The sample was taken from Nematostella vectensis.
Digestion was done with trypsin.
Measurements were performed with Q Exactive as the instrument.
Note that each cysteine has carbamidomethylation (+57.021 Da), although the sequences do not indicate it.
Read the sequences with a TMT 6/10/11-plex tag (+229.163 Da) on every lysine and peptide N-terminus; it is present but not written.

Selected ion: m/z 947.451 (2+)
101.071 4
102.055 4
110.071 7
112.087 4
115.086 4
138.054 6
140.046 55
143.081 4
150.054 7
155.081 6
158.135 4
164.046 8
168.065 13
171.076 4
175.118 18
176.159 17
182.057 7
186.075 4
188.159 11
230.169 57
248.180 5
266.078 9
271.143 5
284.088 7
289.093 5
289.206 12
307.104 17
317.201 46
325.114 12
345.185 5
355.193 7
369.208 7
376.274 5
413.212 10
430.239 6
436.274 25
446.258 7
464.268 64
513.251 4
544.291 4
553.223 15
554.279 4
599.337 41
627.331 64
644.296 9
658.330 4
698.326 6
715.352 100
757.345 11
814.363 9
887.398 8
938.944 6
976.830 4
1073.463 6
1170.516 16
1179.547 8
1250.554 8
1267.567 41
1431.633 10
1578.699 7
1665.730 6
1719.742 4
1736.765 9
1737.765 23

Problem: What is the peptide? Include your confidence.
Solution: SFYPPGEGDGPMGPTR (secure, 99%)

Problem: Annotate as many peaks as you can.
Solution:
ion	m/z
imm. E	102.06
imm. R-NH3	112.09
internal-PG	155.08
y1	175.12
whole tag	230.17
a1	289.21
b1	317.20
y4-NH3	413.21
y4	430.24
a2	436.27
b2-H2O	446.26
b2	464.27
internal-PPGEGD	553.22
a3	599.34
b3	627.33
y6	658.33
y7-NH3	698.33
y7	715.35
y9	887.40
precursor-NH3++	938.94
y11	1073.46
y12	1170.52
b9	1179.55
y13	1267.57

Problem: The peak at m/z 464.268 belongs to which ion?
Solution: Identity of m/z 464.268: b2 - the first 2 residues (SF), charge 1+.